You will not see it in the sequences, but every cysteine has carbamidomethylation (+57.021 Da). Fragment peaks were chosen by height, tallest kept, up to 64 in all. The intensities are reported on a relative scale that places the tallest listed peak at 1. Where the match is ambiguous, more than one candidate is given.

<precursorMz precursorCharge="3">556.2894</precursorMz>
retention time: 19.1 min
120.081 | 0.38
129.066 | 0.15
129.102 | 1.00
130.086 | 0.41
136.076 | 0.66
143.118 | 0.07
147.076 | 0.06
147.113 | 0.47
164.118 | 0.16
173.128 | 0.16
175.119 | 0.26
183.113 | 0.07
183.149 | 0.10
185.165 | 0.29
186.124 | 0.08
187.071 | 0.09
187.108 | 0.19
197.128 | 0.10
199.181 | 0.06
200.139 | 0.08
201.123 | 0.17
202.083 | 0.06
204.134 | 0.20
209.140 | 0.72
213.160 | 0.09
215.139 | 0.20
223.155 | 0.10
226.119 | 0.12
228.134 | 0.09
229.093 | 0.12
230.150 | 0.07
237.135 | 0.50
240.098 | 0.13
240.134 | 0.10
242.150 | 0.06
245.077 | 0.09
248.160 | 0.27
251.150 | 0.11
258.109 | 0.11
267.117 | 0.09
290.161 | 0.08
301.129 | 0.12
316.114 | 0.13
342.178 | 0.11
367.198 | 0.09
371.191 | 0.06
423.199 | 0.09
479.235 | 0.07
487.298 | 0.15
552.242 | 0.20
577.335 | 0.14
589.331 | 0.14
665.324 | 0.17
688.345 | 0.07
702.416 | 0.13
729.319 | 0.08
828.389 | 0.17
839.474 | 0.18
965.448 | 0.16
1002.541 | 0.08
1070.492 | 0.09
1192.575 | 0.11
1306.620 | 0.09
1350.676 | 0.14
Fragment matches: y1-H2O = 129.102, y1-NH3 = 130.086, immonium Y = 136.076, y1 = 147.113, internal-AD = 187.071, internal-IT-H2O = 197.128, internal-IN-CO = 200.139, a2 = 209.140, internal-IT = 215.139, internal-HI-CO = 223.155, internal-IN = 228.134, internal-NN = 229.093, y2-H2O = 230.150, b2 = 237.135, internal-DE = 245.077, y2 = 248.160, internal-HI = 251.150, b3-H2O = 290.161, internal-YH = 301.129, internal-ADE = 316.114, internal-INN = 342.178, b4 = 423.199, internal-HINN = 479.235, b5 = 552.242, y5 = 589.331, b6 = 665.324, y6 = 702.416, b7 = 828.389, y7 = 839.474, b8 = 965.448, y8 = 1002.541, b10 = 1192.575, b11 = 1306.620
Ranked matches:
- HVADEIYHINNITK - very strong, 99%
Elemental formula: C74H115N21O23 | Error: -0.7 ppm | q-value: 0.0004 | Precursor neutral mass: 1665.846 Da | Stretches of unproven order: H1-V2, A3-D4

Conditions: Sampled organism(s): Plasmodium falciparum 3D7. The study asks whether Plasmodium falciparum has a Mediator complex. It identifies interaction partners of the conserved Mediator subunit PfMed31 by co-immunoprecipitation of HA-tagged PfMed31 from parasites, followed by mass spectrometry. Only one pull-down run is deposited. Recorded for this sample: strain: 3D7; genotype: PfMed31 HA-tagged; treatment: bait: PfMed31-HA. Digestion was done with trypsin. MS instrument: Q Exactive.